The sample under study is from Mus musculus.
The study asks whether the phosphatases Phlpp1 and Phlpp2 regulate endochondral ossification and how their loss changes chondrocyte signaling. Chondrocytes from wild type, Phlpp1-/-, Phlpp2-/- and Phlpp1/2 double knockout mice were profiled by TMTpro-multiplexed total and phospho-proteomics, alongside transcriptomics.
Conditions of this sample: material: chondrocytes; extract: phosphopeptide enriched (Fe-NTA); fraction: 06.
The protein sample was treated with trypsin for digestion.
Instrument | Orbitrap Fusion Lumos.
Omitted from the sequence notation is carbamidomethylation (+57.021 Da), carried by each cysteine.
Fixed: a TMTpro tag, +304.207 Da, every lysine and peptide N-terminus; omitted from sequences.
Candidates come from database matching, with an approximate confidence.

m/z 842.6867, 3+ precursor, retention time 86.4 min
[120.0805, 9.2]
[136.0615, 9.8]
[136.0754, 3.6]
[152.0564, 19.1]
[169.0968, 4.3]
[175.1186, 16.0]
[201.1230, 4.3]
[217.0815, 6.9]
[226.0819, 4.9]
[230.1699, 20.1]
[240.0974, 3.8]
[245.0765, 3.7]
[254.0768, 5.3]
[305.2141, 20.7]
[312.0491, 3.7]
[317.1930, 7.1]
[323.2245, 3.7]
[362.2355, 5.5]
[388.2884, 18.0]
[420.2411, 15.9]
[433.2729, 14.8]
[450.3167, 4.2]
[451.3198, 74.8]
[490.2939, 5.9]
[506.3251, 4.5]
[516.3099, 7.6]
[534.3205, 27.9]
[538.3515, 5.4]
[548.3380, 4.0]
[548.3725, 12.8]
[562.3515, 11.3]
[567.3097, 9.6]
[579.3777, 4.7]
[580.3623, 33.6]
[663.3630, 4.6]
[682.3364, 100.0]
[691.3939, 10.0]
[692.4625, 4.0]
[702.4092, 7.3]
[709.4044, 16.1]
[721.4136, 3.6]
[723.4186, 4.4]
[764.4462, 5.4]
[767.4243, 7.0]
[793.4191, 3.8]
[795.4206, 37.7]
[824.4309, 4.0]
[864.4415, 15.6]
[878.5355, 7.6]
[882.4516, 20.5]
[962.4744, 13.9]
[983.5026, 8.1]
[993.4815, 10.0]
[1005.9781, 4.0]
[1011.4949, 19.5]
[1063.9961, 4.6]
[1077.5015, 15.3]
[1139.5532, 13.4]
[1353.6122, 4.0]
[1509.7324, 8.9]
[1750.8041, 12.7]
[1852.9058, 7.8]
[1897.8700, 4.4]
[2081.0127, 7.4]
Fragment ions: y1 (451.3198) | y2 (580.3623) | y3 (709.4044) | y4 (824.4309) | b1 (420.2411) | b2 (567.3097) | b3 (682.3364) | b4 (795.4206) | b5 (882.4516) | b6 (1011.4949) | b7 (1139.5532) | y2-H2O (562.3515) | y3-H2O (691.3939) | b5-H2O (864.4415) | b6-H2O (993.4815) | a4 (767.4243) | a6 (983.5026) | int(IS) (201.1230) | int(SE) (217.0815) | int(DE) (245.0765) | immonium F (120.0805) | tag ion (305.2141)
Rank 1: DFDISEQNDS[Phospho]S[Phospho]DEEK (firm, 99%)
Mods: phosphorylation on S10 and phosphorylation on S11 | Molecular formula: C86[13C]14H156N20[15N]4O47P2 | Precursor error: +0.1 ppm | Intensity explained: 57% | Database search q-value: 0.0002 | From protein: DnaJ homolog subfamily C member 1 (Dnajc1, Q61712) | Protein's organism: Mus musculus | Measured neutral mass: 2525.038 Da